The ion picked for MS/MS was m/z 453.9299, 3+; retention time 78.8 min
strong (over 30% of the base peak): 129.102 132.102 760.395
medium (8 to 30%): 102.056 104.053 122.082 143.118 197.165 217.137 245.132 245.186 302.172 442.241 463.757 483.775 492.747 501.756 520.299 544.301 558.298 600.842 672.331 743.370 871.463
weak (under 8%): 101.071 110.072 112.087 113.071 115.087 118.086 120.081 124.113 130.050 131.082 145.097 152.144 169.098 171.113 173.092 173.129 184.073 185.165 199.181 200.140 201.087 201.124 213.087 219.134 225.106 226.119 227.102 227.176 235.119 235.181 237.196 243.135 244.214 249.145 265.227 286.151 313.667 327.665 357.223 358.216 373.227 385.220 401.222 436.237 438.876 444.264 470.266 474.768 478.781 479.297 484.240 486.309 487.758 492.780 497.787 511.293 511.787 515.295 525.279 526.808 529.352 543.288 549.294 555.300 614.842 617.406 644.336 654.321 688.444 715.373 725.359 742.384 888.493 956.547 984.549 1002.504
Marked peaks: y1+ = 132.10 | b9-H2O++ = 492.75 | b7+ = 743.37 | b6+ = 672.33 | internal ML-CO = 217.14 | b10++ = 558.30 | b9++ = 501.76 | immonium E = 102.06 | immonium M = 104.05 | b8+ = 871.46 | internal ML = 245.13 | b4+ = 442.24 | y2+ = 245.19 | internal EA-CO = 173.09 | b2+ = 286.15 | b5-H2O+ = 525.28 | b3+ = 385.22 | internal AK = 200.14 | internal EA = 201.09 | b5+ = 543.29 | b10-H2O++ = 549.29 | internal KML = 373.23 | a7+ = 715.37 | a3+ = 357.22 | b7-H2O+ = 725.36 | a6+ = 644.34 | y2-H2O+ = 227.18 | internal AKML = 444.26 | y5+ = 617.41 | internal KMLL = 486.31 | b8++ = 436.24 | internal MLL = 358.22 | b6-H2O+ = 654.32 | b6-H2O++ = 327.67 | y6+ = 688.44 | a5+ = 515.30 | b9+ = 1002.50 | b11++ = 614.84 | immonium R-NH3 = 112.09
Proposed peptide: REVGTEAKMLLL (firm)
Precursor error: +6.4 ppm
Matched intensity: 53%
Bond coverage: 10 of 11
Precursor neutral mass: 1358.768 Da

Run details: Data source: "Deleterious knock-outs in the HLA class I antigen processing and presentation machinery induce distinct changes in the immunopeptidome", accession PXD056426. The specimen is from Homo sapiens. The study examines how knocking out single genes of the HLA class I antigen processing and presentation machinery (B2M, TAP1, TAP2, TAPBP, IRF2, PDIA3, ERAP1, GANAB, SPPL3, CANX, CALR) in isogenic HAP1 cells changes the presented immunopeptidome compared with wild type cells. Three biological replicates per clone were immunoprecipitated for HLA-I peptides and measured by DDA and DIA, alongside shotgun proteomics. The sample: strain: HAP1; material: cultured cells; extract: HLA class I immunopeptides (W6/32 immunoprecipitation). The samples were not digested with a protease. Fragmentation: HCD; instrument: Q Exactive HF.